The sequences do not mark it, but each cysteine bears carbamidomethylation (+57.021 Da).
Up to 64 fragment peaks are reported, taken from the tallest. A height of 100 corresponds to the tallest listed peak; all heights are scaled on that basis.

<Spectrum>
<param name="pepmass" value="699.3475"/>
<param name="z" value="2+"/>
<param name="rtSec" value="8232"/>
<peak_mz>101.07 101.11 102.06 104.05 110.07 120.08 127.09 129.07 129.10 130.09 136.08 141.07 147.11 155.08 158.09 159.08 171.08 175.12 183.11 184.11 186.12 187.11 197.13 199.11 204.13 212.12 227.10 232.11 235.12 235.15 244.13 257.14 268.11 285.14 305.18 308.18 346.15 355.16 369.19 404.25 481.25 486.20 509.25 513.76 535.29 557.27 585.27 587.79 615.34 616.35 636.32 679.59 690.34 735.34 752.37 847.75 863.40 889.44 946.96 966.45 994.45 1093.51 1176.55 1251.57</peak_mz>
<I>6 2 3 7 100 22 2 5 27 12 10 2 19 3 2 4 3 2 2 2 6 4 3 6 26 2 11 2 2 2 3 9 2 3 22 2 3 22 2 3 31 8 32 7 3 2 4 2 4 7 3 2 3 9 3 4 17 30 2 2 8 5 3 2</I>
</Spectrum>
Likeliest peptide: [-17.0265]-QLFHPEQMVTGK
Confidence: firm, 99%
Close rivals: nothing close
PTMs: cyclisation to pyroglutamate on the N-terminus; Elemental formula: C63H96N16O18S; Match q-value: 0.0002; Residues the ladder does not order: Q1-F3, P5-E6
Assignments: 101.07 [immonium Q] | 101.11 [immonium K] | 102.06 [immonium E] | 104.05 [immonium M] | 110.07 [immonium H] | 120.08 [immonium F] | 129.10 [y1-H2O] | 130.09 [y1-NH3] | 141.07 [internal-TG-H2O] | 147.11 [y1] | 159.08 [internal-TG] | 186.12 [y2-H2O] | 187.11 [y2-NH3] | 197.13 [a2] | 199.11 [internal-PE-CO] | 204.13 [y2] | 227.10 [internal-PE] | 235.12 [internal-HP] | 257.14 [internal-FH-CO] | 285.14 [internal-FH] | 305.18 [y3] | 355.16 [internal-PEQ] | 404.25 [y4] | 481.25 [a4] | 486.20 [internal-PEQM] | 509.25 [b4] | 513.76 [y9(2+)] | 535.29 [y5] | 585.27 [internal-PEQMV] | 690.34 [precursor-H2O(2+)] | 735.34 [b6] | 863.40 [b7] | 889.44 [y8] | 966.45 [a8] | 994.45 [b8] | 1093.51 [b9] | 1176.55 [b10-H2O] | 1251.57 [b11]

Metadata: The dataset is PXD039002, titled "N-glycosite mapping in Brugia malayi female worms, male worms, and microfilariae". Sample origin: Brugia malayi. Sample details: material: whole worms; time: adult male; treatment: PNGase F deglycosylation in 18O water; extract: total tryptic peptides (no enrichment). Proteins were digested with trypsin. Instrument of acquisition: Q Exactive.